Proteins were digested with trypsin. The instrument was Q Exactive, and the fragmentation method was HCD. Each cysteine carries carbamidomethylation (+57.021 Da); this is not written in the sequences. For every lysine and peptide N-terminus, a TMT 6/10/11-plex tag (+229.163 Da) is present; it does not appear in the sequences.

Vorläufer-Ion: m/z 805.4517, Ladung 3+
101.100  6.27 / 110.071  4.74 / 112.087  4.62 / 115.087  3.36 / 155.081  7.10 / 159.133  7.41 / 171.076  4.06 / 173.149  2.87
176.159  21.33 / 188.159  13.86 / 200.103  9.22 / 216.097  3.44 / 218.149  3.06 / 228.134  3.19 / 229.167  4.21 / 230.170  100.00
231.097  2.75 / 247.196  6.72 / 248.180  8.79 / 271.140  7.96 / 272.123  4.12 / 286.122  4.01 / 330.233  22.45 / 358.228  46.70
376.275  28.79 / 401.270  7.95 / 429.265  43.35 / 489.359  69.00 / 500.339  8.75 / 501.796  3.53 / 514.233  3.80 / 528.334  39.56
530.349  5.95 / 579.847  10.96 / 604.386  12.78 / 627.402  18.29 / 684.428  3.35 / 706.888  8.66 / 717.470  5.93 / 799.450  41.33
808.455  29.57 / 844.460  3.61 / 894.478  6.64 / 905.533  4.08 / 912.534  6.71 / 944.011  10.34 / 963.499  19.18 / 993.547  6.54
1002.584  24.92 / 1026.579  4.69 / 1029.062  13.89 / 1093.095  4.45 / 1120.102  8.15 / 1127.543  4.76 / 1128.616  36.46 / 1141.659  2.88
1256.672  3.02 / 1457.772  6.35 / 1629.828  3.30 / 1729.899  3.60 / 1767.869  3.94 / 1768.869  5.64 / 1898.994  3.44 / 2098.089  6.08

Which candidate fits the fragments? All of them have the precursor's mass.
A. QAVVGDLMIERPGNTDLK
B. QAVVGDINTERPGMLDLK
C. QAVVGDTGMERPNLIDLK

B, QAVVGDINTERPGMLDLK. Looking at matched b and y ions, we get 16 for A, 24 for B and 16 for C.

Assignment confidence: almost certain
Annotated peaks: 230.170 cleaved tag; 489.359 y2; 358.228 b1; 429.265 b2; 799.450 b6; 528.334 b3; 808.455 y12++; 376.275 y1; 1002.584 y7; 330.233 a1; 963.499 b16++; 627.402 b4; 1029.062 y17++; 604.386 y3; 579.847 y8++; 944.011 y15++; 500.339 a3; 706.888 b11++; 401.270 a2; 155.081 internal-PG; 912.534 b7; 894.478 y14++; 993.547 y16++; 717.470 y4; 1026.579 b8; 112.087 R-NH3 immonium; 272.123 internal-VGD; 905.533 y6; 286.122 internal-PGM; 514.233 internal-PGMLD; 501.796 y7++; 216.097 internal-NT; 684.428 b5; 228.134 internal-IN; 1256.672 b10; 1141.659 y8-NH3; 231.097 internal-TE